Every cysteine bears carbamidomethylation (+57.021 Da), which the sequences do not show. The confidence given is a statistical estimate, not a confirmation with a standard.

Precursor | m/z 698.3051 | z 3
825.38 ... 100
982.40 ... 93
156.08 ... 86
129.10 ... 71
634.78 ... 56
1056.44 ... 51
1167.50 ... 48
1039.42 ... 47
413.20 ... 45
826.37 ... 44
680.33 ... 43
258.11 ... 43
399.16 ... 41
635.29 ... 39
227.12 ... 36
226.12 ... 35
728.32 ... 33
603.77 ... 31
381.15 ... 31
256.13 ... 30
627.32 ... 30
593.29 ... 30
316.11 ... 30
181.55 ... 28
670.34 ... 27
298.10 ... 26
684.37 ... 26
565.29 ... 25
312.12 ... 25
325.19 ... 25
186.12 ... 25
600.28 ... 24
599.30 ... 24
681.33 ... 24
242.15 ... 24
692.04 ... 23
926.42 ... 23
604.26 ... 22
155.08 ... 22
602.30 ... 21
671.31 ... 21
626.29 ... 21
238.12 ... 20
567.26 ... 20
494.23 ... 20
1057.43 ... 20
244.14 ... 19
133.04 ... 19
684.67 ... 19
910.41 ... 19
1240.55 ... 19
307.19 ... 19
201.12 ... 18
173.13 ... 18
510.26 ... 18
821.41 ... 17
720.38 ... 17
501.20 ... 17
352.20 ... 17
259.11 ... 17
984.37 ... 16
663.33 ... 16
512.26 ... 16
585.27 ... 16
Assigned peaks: {"y1": 156.08, "y2": 316.11, "y4": 501.20, "y6": 671.31, "y7": 728.32, "y8": 825.38, "y8(2+)": 413.20, "y9": 926.42, "b2": 244.14, "b4": 593.29, "b7": 982.40, "b8": 1039.42, "b9": 1167.50, "b10(2+)": 634.78, "y2-H2O": 298.10, "b2-NH3": 227.12, "a4": 565.29, "int(PGA)": 226.12, "int(TPG-H2O)": 238.12, "int(TPG)": 256.13, "imm. C(cam)": 133.04}
Candidates: {"SRYWCNDGKTPGAVNACH": "confident"}
Modifications: only the fixed ones | Formula: C87H129N29O28S2 | Monoisotopic mass: 2091.9003 Da | Error: -3.3 ppm | Matched intensity: 43% | Backbone bonds with an ion: 11 of 17 | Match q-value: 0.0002 | Measured neutral mass: 2091.893 Da | Order taken from the database: S1-R2, Y3-W4, C5-D7, A13-V14, N15-A16

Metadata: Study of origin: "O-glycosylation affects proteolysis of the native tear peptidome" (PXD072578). organism=Homo sapiens. Sample details: material: tear fluid; extract: endogenous peptides (10 kDa filtrate). Digestion: none; peptides measured without protease treatment. Spectra were recorded on Orbitrap Eclipse using HCD fragmentation.